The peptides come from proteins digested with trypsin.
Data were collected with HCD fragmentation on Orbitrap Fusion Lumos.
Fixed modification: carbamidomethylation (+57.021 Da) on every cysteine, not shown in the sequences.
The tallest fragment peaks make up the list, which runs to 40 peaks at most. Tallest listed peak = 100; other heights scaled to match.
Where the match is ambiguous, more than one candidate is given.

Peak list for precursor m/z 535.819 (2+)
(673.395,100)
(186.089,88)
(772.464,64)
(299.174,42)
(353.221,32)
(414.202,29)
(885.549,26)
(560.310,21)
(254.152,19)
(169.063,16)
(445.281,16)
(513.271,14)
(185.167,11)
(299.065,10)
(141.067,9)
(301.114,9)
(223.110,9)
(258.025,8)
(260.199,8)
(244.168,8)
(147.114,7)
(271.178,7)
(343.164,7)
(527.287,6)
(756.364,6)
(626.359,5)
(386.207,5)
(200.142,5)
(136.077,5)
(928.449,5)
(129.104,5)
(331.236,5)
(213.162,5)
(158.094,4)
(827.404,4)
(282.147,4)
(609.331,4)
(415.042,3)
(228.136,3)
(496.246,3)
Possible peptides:
1. ANLVIDNAIK, 99%
Modifications: none | Elemental formula: C47H83N13O15 | Monoisotopic mass: 1069.6132 Da | Share of listed intensity explained: 75% | Bond coverage: 8 of 9 | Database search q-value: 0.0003 | Measured neutral mass: 1069.623 Da
Ion assignments: 129.104: y1-H2O, 147.114: y1, 158.094: a2, 169.063: b2-NH3, 185.167: internal LV-CO, 186.089: b2, 200.142: internal NL-CO, 213.162: internal LV, 228.136: internal NL, 260.199: y2, 271.178: a3, 282.147: b3-NH3, 299.174: b3, 331.236: y3, 343.164: internal IDN, 414.202: internal IDNA, 445.281: y4, 560.310: y5, 609.331: b6-NH3, 626.359: b6, 673.395: y6, 772.464: y7, 885.549: y8